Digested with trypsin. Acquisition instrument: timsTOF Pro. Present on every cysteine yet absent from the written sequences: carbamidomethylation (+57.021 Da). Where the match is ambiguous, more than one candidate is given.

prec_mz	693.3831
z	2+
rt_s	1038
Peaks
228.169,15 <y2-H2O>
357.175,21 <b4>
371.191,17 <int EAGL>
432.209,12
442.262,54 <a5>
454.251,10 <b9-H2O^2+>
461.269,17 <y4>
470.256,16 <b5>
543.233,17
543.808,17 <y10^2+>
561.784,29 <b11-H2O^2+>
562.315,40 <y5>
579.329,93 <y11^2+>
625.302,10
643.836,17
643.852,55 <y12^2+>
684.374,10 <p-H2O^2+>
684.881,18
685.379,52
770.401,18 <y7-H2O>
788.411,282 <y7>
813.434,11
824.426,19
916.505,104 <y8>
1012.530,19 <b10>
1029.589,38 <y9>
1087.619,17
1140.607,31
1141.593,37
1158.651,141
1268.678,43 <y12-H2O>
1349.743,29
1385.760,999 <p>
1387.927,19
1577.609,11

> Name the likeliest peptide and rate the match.
VEAGLKPETSQVK
Confidence in the match: 99%
Runners-up: n/a

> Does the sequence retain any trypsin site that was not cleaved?
Missed sites: 0.

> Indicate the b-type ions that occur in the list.
b4, b5 and b10.

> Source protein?
Calponin-homology (CH) domain-containing protein (A0A8K9UZT7, Oncorhynchus mykiss), residues 1070 to 1082 (other genes whose proteins hold it: 7).